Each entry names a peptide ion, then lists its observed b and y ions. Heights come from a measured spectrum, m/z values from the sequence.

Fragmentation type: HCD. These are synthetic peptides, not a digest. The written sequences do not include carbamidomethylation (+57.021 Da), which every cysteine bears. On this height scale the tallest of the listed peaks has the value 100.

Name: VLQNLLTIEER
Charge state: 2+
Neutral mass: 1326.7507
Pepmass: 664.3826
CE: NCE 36
175.119 <30> (y1)
213.160 <23> (b2)
304.162 <42> (y2)
341.218 <14> (b3)
433.204 <22> (y3)
455.261 <7> (b4)
546.288 <25> (y4)
568.345 <6> (b5)
647.336 <84> (y5)
760.420 <100> (y6)
873.504 <41> (y7)
987.547 <80> (y8)
1115.605 <44> (y9)
1228.690 <5> (y10)
END

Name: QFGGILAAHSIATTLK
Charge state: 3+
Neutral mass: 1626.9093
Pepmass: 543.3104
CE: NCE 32
147.113 <38> (y1)
260.197 <20> (y2)
276.134 <5> (b2)
361.245 <7> (y3)
367.226 <1> (y7^2+)
435.756 <60> (y8^2+)
462.292 <12> (y4)
471.274 <28> (y9^2+)
506.793 <60> (y10^2+)
533.329 <19> (y5)
563.335 <100> (y11^2+)
616.345 <19> (b6)
619.877 <14> (y12^2+)
634.343 <2> (b13^2+)
646.413 <19> (y6)
648.388 <13> (y13^2+)
676.898 <70> (y14^2+)
733.445 <71> (y7)
741.409 <6> (b15^2+)
750.433 <8> (y15^2+)
870.504 <34> (y8)
941.541 <27> (y9)
1012.579 <28> (y10)
1125.663 <6> (y11)
END

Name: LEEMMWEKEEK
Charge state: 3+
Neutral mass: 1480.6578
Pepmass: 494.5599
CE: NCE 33
147.113 <37> (y1)
243.134 <54> (b2)
267.150 <2> (y4^2+)
276.155 <34> (y2)
372.177 <12> (b3)
405.198 <20> (y3)
424.711 <18> (y6^2+)
490.231 <36> (y7^2+)
533.293 <49> (y4)
555.752 <38> (y8^2+)
620.273 <30> (y9^2+)
662.336 <58> (y5)
684.794 <36> (y10^2+)
848.415 <100> (y6)
979.455 <58> (y7)
1110.496 <22> (y8)
END

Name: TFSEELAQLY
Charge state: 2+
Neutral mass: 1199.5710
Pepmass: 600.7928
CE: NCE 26
182.081 <100> (y1)
249.123 <10> (b2)
295.165 <63> (y2)
423.224 <6> (y3)
594.241 <12> (b5)
707.325 <23> (b6)
778.362 <23> (b7)
906.420 <44> (b8)
1019.504 <20> (b9)
END

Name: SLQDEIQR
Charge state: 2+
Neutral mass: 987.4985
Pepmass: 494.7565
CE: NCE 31
175.119 <16> (y1)
201.123 <21> (b2)
303.178 <22> (y2)
329.182 <2> (b3)
394.698 <3> (y6^2+)
416.262 <20> (y3)
451.241 <1> (y7^2+)
545.304 <32> (y4)
660.331 <74> (y5)
788.390 <100> (y6)
END

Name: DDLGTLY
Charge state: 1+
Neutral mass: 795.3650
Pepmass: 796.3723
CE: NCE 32
182.081 <17> (y1)
231.061 <44> (b2)
295.165 <49> (y2)
344.145 <100> (b3)
401.167 <59> (b4)
502.214 <68> (b5)
615.298 <7> (b6)
END

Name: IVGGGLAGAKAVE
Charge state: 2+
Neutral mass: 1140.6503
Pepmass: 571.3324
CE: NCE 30
148.060 <11> (y1)
213.160 <47> (b2)
247.129 <5> (y2)
270.181 <6> (b3)
327.203 <2> (b4)
384.224 <7> (b5)
446.261 <9> (y4)
448.272 <3> (b11^2+)
465.256 <1> (y11^2+)
497.308 <3> (b6)
497.806 <1> (b12^2+)
514.790 <4> (y12^2+)
517.298 <3> (y5)
568.345 <2> (b7)
574.320 <22> (y6)
645.357 <25> (y7)
696.404 <2> (b9)
758.441 <5> (y8)
815.462 <7> (y9)
824.499 <1> (b10)
872.484 <7> (y10)
895.536 <7> (b11)
929.505 <100> (y11)
994.604 <5> (b12)
1028.573 <11> (y12)
END

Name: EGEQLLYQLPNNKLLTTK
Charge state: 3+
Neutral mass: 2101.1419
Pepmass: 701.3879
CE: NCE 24
514.809 <14> (y9^2+)
571.351 <10> (y10^2+)
635.380 <14> (y11^2+)
670.341 <5> (b6)
716.912 <95> (y12^2+)
773.454 <100> (y13^2+)
829.996 <52> (y14^2+)
894.025 <19> (y15^2+)
958.546 <5> (y16^2+)
1028.610 <10> (y9)
END

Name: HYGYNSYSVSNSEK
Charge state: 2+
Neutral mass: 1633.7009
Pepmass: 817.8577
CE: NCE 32
147.113 <15> (y1)
276.155 <6> (y2)
301.130 <100> (b2)
358.151 <8> (b3)
363.187 <16> (y3)
477.230 <13> (y4)
486.696 <3> (b8^2+)
521.214 <10> (b4)
564.262 <43> (y5)
635.257 <9> (b5)
663.331 <9> (y6)
680.284 <3> (b12^2+)
722.289 <8> (b6)
749.328 <3> (y13^2+)
750.363 <25> (y7)
885.353 <7> (b7)
913.426 <12> (y8)
972.385 <10> (b8)
1000.458 <16> (y9)
1071.453 <12> (b9)
1114.501 <16> (y10)
1158.485 <4> (b10)
1272.528 <4> (b11)
1277.564 <8> (y11)
1334.586 <66> (y12)
1359.560 <3> (b12)
1488.603 <4> (b13)
1497.649 <28> (y13)
END

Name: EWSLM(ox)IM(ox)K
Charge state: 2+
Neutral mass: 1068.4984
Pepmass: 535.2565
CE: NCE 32
147.113 <27> (y1)
294.148 <54> (y2)
316.129 <7> (b2)
334.180 <9> (y5^2+)
377.696 <10> (y6^2+)
407.232 <43> (y3)
470.735 <1> (y7^2+)
554.268 <73> (y4)
667.352 <32> (y5)
754.384 <100> (y6)
END

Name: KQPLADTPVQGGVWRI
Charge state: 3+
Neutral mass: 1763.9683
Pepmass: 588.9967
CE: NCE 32
132.102 <3> (y1)
257.161 <9> (b2)
287.179 <2> (y4^2+)
288.203 <9> (y2)
354.214 <1> (b3)
377.708 <13> (b7^2+)
408.230 <4> (y7^2+)
426.235 <9> (b8^2+)
467.298 <6> (b4)
474.282 <29> (y3)
475.769 <2> (b9^2+)
506.290 <15> (y9^2+)
538.335 <8> (b5)
556.814 <2> (y10^2+)
568.309 <2> (b11^2+)
573.351 <6> (y4)
630.372 <23> (y5)
653.362 <15> (b6)
687.394 <100> (y6)
754.409 <59> (b7)
754.915 <1> (y14^2+)
815.452 <79> (y7)
817.444 <7> (b15^2+)
851.462 <1> (b8)
914.521 <11> (y8)
950.531 <13> (b9)
1011.573 <7> (y9)
END